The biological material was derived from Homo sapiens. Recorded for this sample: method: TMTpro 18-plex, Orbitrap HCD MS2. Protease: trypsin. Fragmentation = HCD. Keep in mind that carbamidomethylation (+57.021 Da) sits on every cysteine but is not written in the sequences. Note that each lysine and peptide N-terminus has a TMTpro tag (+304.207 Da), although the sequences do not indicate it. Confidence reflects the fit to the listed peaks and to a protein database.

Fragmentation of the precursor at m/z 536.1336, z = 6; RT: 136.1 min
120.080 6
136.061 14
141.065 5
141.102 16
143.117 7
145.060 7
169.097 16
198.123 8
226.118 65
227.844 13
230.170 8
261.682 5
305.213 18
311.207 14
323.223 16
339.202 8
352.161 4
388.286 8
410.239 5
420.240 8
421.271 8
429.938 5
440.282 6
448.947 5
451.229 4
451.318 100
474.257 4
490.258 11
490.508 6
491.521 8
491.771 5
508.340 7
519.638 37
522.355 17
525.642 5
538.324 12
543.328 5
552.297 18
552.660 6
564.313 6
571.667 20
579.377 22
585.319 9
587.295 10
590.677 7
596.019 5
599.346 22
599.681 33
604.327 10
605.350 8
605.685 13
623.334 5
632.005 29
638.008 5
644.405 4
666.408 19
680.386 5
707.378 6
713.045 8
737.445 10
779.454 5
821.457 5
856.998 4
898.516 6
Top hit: DKRPLS[+79.9663]GPDVGTPQPAGLASGAK
Estimated probability: 90%
Other possibilities: DKRPLSGPDVGT[+79.9663]PQPAGLASGAK [5%]
The doubt is over which residue is modified.
Calculated mass: 3210.7584 Da
Error: -0.1 ppm
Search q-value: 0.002
Protein match: Serine/threonine-protein kinase PAK 4 (PAK4, O96013)
Taxon: Homo sapiens
Precursor neutral mass: 3210.758 Da
Order taken from the database: K2-D9, P13-Q14, P15-L18
Ions assigned under the best match: 226.118 = internal PAG, 261.682 = y2++, 305.213 = intact tag, 339.202 = internal PAGL, 410.239 = internal PAGLA, 420.240 = b1, 451.229 = internal PQPAG, 451.318 = y1, 522.355 = y2, 538.324 = y9++, 552.297 = b9+++, 564.313 = internal PQPAGL, 579.377 = y3, 585.319 = b10+++, 604.327 = b11+++, 638.008 = b12+++, 644.405 = b6-H3PO4++, 666.408 = y4, 713.045 = b14+++, 737.445 = y5, 779.454 = y14++, 856.998 = b11-H3PO4++